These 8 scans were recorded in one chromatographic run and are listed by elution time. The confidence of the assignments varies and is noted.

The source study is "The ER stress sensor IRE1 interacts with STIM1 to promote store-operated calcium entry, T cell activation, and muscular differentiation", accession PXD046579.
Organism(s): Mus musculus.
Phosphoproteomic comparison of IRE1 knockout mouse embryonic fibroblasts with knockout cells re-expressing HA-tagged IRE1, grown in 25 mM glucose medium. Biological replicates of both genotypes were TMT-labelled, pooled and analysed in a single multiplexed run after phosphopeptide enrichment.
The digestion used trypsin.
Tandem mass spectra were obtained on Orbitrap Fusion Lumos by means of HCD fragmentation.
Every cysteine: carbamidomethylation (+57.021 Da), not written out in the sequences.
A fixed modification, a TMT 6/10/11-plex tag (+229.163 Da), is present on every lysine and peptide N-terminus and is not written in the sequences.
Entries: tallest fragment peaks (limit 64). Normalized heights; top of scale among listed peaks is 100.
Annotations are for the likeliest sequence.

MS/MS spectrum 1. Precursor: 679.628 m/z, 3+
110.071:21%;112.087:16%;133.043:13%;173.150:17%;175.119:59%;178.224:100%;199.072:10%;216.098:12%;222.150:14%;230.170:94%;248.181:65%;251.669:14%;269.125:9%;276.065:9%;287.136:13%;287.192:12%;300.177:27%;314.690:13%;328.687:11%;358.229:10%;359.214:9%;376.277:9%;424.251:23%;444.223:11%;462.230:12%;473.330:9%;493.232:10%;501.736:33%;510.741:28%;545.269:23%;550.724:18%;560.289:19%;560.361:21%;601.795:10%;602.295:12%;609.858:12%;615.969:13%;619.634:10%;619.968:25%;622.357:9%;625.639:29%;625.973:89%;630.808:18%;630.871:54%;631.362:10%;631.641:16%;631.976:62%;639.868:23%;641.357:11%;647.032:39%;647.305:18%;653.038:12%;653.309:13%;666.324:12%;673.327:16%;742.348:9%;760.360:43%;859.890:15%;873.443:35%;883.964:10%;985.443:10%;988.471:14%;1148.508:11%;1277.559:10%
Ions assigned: y1 = 175.12, y4 = 462.23, b1 = 287.19, b2(2+) = 222.15, b8(2+) = 550.72, y2-17 = 287.14, y4-18 = 444.22, y5-64 = 545.27, y6-64 = 673.33, y7-64 = 760.36, y8-64 = 873.44, y9-64 = 988.47, y10-64 = 1148.51, b4-98(2+) = 300.18, b5-98(2+) = 328.69, b8-98(2+) = 501.74, b10-98(2+) = 601.80, imm R-17 = 112.09, imm C(cam) = 133.04, tag ion = 230.17, b10-98(2+) iso1 = 602.30
ID: GRSS[Phospho]GACDISQM[Oxidation]SAER [60%]; else GRS[Phospho]SGACDISQM[Oxidation]SAER [40%]

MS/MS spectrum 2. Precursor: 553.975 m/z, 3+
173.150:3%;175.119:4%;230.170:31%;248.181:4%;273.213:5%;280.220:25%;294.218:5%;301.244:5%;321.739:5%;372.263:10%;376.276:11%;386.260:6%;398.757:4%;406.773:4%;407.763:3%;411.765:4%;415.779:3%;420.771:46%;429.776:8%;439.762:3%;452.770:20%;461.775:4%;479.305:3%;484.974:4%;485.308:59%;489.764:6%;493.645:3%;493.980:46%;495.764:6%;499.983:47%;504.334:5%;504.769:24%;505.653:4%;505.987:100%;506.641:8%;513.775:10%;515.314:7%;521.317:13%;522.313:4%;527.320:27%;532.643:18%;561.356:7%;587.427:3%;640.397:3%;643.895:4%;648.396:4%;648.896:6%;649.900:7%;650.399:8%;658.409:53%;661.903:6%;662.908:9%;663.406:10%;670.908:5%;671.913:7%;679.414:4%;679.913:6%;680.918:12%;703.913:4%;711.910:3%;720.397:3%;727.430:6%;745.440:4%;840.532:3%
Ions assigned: y1 = 376.28, y2 = 504.33, y3 = 561.36, y4 = 658.41, b1 = 587.43, b1(2+) = 294.22, y4-18 = 640.40, y5-98 = 727.43, b4-98(2+) = 452.77, prec-98(3+) = 521.32, prec-64(3+) = 532.64, tag ion = 230.17
ID: KM[Oxidation]TS[Phospho]PGQK [50%]; else KM[Oxidation]T[Phospho]SPGQK [45%]

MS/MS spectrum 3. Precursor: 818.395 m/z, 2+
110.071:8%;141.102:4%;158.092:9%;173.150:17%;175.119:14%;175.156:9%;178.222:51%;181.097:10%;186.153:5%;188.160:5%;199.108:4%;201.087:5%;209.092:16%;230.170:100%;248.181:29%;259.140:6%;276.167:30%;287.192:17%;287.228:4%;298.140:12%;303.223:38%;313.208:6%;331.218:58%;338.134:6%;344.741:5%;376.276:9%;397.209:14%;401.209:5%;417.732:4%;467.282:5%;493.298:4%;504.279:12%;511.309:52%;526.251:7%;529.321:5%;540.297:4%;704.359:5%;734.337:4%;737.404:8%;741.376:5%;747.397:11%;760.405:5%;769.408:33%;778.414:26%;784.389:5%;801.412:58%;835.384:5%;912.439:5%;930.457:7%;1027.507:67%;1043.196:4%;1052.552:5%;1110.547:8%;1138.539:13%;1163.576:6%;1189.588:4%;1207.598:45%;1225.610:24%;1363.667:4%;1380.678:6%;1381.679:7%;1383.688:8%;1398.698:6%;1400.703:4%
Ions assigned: y1 = 175.12, y2 = 276.17, y4 = 504.28, y6 = 704.36, y7 = 801.41, y7(2+) = 401.21, y8 = 930.46, y9 = 1027.51, b1 = 331.22, b5 = 835.38, y1-17 = 158.09, y2-17 = 259.14, y7-17 = 784.39, y8-18 = 912.44, y10-98 = 1110.55, y11-98 = 1207.60, b3-98 = 511.31, b5-98 = 737.40, a1 = 303.22, prec-98(2+) = 769.41, AE internal = 201.09, EPA internal = 298.14, PAEV internal = 397.21, PAEVE internal = 526.25, tag ion = 230.17
ID: TPT[Phospho]PEPAEVETR [98%]
Formula: C64[13C]4H112N16[15N]O27P

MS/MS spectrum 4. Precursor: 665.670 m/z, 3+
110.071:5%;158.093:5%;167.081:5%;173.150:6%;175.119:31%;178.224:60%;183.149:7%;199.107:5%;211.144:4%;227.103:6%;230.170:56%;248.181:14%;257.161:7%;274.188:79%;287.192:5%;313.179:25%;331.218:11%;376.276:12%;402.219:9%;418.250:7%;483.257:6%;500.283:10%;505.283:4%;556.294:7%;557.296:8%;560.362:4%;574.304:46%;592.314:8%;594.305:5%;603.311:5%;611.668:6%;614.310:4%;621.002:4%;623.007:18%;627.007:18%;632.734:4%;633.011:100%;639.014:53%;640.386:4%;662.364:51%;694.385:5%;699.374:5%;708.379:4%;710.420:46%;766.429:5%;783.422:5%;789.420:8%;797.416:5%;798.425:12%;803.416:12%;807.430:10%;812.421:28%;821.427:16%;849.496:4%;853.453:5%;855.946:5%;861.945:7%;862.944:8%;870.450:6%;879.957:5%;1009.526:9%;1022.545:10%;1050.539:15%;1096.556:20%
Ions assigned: y1 = 175.12, y2 = 274.19, y4 = 500.28, y6 = 710.42, y9(2+) = 557.30, y11(2+) = 662.36, b1 = 331.22, b2 = 418.25, b3 = 505.28, y1-17 = 158.09, y2-17 = 257.16, y4-17 = 483.26, y7-17 = 849.50, y8-17 = 1009.53, y9-17 = 1096.56, b4-98 = 574.30, b9-98(2+) = 594.31, b11-98(2+) = 699.37, b13-98(2+) = 812.42, prec-98(3+) = 633.01, PL-28 internal = 183.15, PE-28 internal = 199.11, PL internal = 211.14, PE internal = 227.10, PLSCR internal = 614.31, tag ion = 230.17
ID: TSSS[Phospho]PLSCRPLPEVR [98%]
Formula: C78[13C]4H141N23[15N]O29PS

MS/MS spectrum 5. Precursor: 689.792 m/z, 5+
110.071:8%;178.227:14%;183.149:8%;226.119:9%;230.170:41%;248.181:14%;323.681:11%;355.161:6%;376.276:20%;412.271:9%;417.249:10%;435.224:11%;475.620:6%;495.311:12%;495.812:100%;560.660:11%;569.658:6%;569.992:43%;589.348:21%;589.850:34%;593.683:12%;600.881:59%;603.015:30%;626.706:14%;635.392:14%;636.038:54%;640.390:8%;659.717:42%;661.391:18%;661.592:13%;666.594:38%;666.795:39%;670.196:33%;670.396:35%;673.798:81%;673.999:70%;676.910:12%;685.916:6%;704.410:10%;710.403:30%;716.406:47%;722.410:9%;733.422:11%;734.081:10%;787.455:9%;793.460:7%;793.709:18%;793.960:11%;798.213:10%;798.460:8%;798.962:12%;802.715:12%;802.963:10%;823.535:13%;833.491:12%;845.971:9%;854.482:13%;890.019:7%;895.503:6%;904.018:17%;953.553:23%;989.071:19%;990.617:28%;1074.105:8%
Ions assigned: y1 = 376.28, y4 = 990.62, y4(2+) = 495.81, y6(2+) = 600.88, y15(3+) = 793.46, b3(2+) = 323.68, b9(3+) = 475.62, b12(2+) = 854.48, b12(3+) = 569.99, b13(2+) = 904.02, b13(3+) = 603.02, b14(2+) = 953.55, b14(3+) = 636.04, b15(2+) = 989.07, b15(3+) = 659.72, y7-98(2+) = 635.39, y8-98(2+) = 685.92, b9-17(2+) = 704.41, b12-17(2+) = 845.97, b13-17(2+) = 895.50, b17-98(2+) = 1074.11, prec-98(5+) = 670.20, tag ion = 230.17, prec-98(5+) iso1 = 670.40
ID: MERPGPGIKPGEVVATS[Phospho]PLPCKK [98%]
Formula: C139[13C]16H263N34[15N]4O42PS2

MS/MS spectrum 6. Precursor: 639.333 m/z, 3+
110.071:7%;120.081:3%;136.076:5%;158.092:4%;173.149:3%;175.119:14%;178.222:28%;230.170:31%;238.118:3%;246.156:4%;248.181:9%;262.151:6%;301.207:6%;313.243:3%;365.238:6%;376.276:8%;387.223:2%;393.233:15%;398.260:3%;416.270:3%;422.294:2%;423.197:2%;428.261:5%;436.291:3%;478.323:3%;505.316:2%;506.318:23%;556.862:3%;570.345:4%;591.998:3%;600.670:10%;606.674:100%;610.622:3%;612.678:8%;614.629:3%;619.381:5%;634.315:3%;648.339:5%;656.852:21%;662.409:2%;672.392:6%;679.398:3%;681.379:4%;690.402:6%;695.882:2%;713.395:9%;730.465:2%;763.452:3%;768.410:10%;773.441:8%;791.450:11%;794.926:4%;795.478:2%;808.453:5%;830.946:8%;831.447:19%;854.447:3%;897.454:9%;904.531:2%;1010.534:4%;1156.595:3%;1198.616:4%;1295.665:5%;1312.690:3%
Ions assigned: y1 = 175.12, y2 = 246.16, b1 = 393.23, b2 = 506.32, b4 = 690.40, b5 = 791.45, b6 = 904.53, b10(2+) = 695.88, y1-17 = 158.09, y4-98 = 428.26, y12-98 = 1312.69, y12-98(2+) = 656.85, y13-98(2+) = 713.40, b4-18 = 672.39, b5-18 = 773.44, a1 = 365.24, a2 = 478.32, a4 = 662.41, a5 = 763.45, prec-98(3+) = 606.67, imm Y = 136.08, tag ion = 230.17
ID: YLPSTLESNRLS[Phospho]AR [80%]; else YLPSTLES[Phospho]NRLSAR [20%]

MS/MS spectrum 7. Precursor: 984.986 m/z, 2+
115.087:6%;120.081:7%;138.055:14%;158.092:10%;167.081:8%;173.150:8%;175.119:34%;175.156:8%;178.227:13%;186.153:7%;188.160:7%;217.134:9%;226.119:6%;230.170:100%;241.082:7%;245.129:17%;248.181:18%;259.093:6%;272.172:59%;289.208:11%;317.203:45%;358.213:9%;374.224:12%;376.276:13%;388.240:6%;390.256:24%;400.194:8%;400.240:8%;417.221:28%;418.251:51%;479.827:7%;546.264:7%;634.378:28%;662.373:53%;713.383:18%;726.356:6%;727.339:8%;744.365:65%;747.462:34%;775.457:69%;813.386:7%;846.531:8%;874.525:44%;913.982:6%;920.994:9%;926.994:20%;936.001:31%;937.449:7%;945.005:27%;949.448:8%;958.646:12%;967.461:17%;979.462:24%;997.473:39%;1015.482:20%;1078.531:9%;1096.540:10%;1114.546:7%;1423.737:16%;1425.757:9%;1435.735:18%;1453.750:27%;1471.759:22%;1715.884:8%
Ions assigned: y1 = 175.12, y4 = 417.22, y5 = 546.26, y7 = 744.37, b1 = 317.20, b2 = 418.25, b4 = 662.37, b5 = 775.46, b6 = 874.53, y1-17 = 158.09, y4-17 = 400.19, y7-18 = 726.36, y7-17 = 727.34, y8-98 = 813.39, y10-98 = 997.47, y11-98 = 1096.54, y14-98 = 1453.75, b2-18 = 400.24, a1 = 289.21, a2 = 390.26, a4 = 634.38, a5 = 747.46, a6 = 846.53, prec-98(2+) = 936.00, PF-28 internal = 217.13, PF internal = 245.13, PFI internal = 358.21, imm F = 120.08, tag ion = 230.17
ID: STPFIVPSS[Phospho]PTEQGGR [95%]
Formula: C80[13C]4H135N21[15N]O30P

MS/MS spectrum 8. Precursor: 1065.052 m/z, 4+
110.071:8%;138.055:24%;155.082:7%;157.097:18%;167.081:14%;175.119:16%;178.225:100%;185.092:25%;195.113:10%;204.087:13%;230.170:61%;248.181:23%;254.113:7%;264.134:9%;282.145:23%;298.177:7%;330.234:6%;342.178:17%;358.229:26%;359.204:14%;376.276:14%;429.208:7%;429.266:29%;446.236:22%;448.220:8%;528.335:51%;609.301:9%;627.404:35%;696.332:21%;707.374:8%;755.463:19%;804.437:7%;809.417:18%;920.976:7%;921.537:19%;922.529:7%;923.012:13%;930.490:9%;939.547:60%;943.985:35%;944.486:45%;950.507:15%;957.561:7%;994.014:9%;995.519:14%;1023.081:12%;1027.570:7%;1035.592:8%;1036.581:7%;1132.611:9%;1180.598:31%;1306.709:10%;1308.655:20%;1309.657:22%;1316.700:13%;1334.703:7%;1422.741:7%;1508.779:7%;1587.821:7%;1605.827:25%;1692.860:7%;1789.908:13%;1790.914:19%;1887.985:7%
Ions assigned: y1 = 175.12, y3 = 359.20, y4 = 446.24, y5 = 609.30, y6 = 696.33, y7 = 809.42, y9 = 995.52, y11 = 1180.60, y12 = 1308.66, y14 = 1508.78, y15 = 1605.83, y16 = 1692.86, y17 = 1789.91, y18(2+) = 943.99, b1 = 358.23, b2 = 429.27, b3 = 528.34, b4 = 627.40, b5 = 755.46, b7 = 957.56, y3-17 = 342.18, y4-17 = 429.21, y15-18 = 1587.82, b7-18 = 939.55, a1 = 330.23, PS-28 internal = 157.10, PS-18 internal = 167.08, PS internal = 185.09, PP internal = 195.11, PSP-18 internal = 264.13, PSP internal = 282.15, PSI internal = 298.18, tag ion = 230.17, y18(2+) iso1 = 944.49, y12 iso1 = 1309.66, y17 iso1 = 1790.91
ID: QAVVQTTPPRDLAATQIS[Phospho]PSPPSPSIQGQSVLSYSPSR [30%]; else QAVVQTTPPRDLAATQISPS[Phospho]PPSPSIQGQSVLSYSPSR [25%]; else QAVVQTTPPRDLAAT[Phospho]QISPSPPSPSIQGQSVLSYSPSR [20%]; else QAVVQTT[Phospho]PPRDLAATQISPSPPSPSIQGQSVLSYSPSR [15%]